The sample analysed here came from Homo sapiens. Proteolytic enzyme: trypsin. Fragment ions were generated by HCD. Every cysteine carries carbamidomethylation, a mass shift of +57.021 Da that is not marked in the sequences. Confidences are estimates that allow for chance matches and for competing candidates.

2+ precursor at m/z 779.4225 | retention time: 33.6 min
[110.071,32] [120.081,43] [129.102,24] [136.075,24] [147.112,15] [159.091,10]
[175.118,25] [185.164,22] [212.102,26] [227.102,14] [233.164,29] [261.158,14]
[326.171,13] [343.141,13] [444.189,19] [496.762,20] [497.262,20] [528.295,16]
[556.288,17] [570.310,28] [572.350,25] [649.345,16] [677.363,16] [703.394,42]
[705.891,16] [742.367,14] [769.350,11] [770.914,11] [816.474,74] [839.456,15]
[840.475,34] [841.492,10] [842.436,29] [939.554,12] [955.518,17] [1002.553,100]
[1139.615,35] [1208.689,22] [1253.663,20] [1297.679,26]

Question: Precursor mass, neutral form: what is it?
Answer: Using (m/z − 1.00728) × 2, the mass is 1556.830 Da.

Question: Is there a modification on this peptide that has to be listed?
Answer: No, none.

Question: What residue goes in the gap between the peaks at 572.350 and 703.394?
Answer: The residue matching the gap of 131.044 is methionine (M), residue mass 131.040.

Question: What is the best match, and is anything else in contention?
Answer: FLGTHWLMGNILR - 0.99

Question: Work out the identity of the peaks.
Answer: immonium H = 110.071 | immonium F = 120.081 | immonium W = 159.091 | y1 = 175.118 | a2 = 233.164 | b2 = 261.158 | a5 = 528.295 | b5 = 556.288 | y9 2+ = 570.310 | y5 = 572.350 | y11 2+ = 649.345 | y6 = 703.394 | y12 2+ = 705.891 | b6 = 742.367 | prec-NH3 2+ = 770.914 | y7 = 816.474 | y8 = 1002.553 | y9 = 1139.615 | y11 = 1297.679